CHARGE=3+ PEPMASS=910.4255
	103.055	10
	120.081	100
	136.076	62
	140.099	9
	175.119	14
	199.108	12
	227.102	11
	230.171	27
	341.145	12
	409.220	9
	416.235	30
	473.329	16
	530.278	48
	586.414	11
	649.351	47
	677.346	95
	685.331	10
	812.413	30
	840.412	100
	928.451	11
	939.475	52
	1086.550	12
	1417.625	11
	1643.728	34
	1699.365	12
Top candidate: (+229.16)-ADNFYVFPENNFDELFEAYR - high, 99%
Formula: C125[13C]4H174N27[15N]O38
Mass error: -3.7 ppm
Source protein: All-trans-retinol 13,14-reductase (retsat.1, A0JMQ8)
Protein positions: 400-419
Organism: Danio rerio
Peak identities: immonium F = 120.081 | immonium Y = 136.076 | y1 = 175.119 | internal PE-CO = 199.108 | internal PE = 227.102 | intact tag = 230.171 | internal PEN = 341.145 | y3 = 409.220 | b2 = 416.235 | b3 = 530.278 | a4 = 649.351 | b4 = 677.346 | y5 = 685.331 | a5 = 812.413 | b5 = 840.412 | b6 = 939.475 | b7 = 1086.550 | y11 = 1417.625 | y13 = 1643.728

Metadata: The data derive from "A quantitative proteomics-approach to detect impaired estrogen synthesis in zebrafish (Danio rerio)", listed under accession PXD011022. The sample analysed here came from Danio rerio. Sample details: material: liver; time: 21 days exposure. Digested with trypsin. Spectrometer: Q Exactive.